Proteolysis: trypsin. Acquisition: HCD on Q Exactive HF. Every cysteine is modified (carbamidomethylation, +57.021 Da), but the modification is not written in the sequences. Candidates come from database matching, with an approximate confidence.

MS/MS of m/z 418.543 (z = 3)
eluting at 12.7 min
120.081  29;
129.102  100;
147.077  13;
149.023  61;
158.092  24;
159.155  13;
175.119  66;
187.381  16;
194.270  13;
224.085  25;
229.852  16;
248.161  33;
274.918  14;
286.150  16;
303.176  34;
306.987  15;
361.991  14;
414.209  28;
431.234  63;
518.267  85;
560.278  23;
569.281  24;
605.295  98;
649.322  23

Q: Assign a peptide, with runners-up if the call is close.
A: KQFSSASSQQR (0.99)

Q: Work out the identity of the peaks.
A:
120.081 → b2-H2O²⁺
158.092 → y1-NH3
175.119 → y1
286.150 → y2-NH3
303.176 → y2
414.209 → y3-NH3
431.234 → y3
518.267 → y4
560.278 → b5-H2O
605.295 → y5
649.322 → b6

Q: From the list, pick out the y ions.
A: y1, y2, y3, y4 and y5.

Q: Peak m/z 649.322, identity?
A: You are looking at b6 at m/z 649.322, which corresponds to the first 6 residues (KQFSSA), charge 1+.